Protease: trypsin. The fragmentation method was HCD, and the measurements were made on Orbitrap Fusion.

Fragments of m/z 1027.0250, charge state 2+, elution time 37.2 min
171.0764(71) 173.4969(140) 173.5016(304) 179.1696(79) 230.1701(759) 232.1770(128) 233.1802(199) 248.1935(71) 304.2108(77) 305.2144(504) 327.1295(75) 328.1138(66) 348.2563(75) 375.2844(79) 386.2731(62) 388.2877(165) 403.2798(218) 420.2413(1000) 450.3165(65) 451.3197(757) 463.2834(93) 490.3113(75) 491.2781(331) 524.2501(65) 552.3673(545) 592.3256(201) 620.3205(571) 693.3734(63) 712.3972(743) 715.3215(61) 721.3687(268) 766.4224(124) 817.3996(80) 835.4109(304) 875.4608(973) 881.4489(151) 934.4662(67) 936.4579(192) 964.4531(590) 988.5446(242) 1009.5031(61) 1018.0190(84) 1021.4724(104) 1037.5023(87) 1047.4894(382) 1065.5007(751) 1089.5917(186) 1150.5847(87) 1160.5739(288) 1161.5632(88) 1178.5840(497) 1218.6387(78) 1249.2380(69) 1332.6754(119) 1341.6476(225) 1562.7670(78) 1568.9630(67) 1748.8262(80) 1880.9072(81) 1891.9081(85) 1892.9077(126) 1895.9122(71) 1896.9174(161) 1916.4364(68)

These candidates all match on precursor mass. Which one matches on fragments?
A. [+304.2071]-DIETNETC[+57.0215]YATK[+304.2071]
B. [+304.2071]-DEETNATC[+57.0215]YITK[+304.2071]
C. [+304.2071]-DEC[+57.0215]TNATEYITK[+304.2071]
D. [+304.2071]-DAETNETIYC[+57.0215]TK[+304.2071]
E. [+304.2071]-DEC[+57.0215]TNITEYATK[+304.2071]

Answer: D, [+304.2071]-DAETNETIYC[+57.0215]TK[+304.2071]. Per candidate, the matched b and y ions number 4 for A, 8 for B, 4 for C, 19 for D and 5 for E.

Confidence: 99%
Fragment ions: 451.3197 y1, 552.3673 y2, 712.3972 y3, 875.4608 y4, 988.5446 y5, 1089.5917 y6, 1218.6387 y7, 1332.6754 y8, 1562.7670 y10, 817.3996 y11²⁺, 420.2413 b1, 491.2781 b2, 620.3205 b3, 721.3687 b4, 835.4109 b5, 964.4531 b6, 1065.5007 b7, 1178.5840 b8, 1341.6476 b9, 1047.4894 b7-H2O, 1160.5739 b8-H2O, 1161.5632 b8-NH3, 463.2834 a2, 592.3256 a3, 693.3734 a4, 936.4579 a6, 1037.5023 a7, 1150.5847 a8, 1018.0190 precursor-H2O²⁺, 305.2144 tag ion